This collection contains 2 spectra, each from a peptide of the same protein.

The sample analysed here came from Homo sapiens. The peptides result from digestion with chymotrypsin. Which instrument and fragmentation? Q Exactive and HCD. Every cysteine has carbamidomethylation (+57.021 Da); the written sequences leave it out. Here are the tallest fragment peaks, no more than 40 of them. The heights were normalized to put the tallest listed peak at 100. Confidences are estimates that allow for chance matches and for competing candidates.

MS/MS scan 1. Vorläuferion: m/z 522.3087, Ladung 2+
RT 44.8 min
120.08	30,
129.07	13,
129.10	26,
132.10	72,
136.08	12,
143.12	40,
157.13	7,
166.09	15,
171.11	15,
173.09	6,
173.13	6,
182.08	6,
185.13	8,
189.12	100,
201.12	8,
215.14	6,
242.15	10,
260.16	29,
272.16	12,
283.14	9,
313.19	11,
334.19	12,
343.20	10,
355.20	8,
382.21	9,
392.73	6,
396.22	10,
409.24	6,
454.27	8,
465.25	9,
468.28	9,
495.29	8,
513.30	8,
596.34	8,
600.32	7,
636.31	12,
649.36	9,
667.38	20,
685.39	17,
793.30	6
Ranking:
  IAQTVTAVAGL (near certain, 99%)
Fragment matches: 129.07 is internal-AG; 132.10 is y1; 157.13 is a2; 171.11 is y2-H2O; 173.09 is internal-TA; 173.13 is internal-TV-CO; 185.13 is b2; 189.12 is y2; 201.12 is internal-TV; 242.15 is y3-H2O; 260.16 is y3; 272.16 is internal-VTA; 313.19 is b3; 343.20 is internal-TAVA; 396.22 is b4-H2O; 495.29 is b5-H2O; 513.30 is b5; 596.34 is b6-H2O; 667.38 is b7-H2O; 685.39 is b7

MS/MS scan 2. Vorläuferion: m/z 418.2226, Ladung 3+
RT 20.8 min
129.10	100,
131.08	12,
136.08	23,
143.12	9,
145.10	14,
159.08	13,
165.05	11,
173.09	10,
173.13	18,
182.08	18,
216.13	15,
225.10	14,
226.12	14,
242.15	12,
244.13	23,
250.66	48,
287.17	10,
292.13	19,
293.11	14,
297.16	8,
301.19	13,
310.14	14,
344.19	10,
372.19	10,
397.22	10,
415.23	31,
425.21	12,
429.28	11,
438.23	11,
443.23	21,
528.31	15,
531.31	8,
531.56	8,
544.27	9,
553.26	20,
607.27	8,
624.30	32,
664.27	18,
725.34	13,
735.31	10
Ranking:
  ASKQITADKQY (very likely, 95%)
Fragment matches: 131.08 is a2; 136.08 is imm Y; 159.08 is b2; 182.08 is y1; 287.17 is b3; 292.13 is y2-H2O; 293.11 is y2-NH3; 310.14 is y2; 344.19 is internal-SKQ; 372.19 is internal-DKQ; 397.22 is b4-H2O; 415.23 is b4; 438.23 is y3; 443.23 is internal-ADKQ; 528.31 is b5; 553.26 is y4; 607.27 is y5-NH3; 624.30 is y5; 725.34 is y6

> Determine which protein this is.
ADP/ATP translocase 2 (SLC25A5, P05141).

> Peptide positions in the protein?
ASKQITADKQY (41-51), IAQTVTAVAGL (216-226).

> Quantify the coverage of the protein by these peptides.
7%, that is 22 of 298 residues.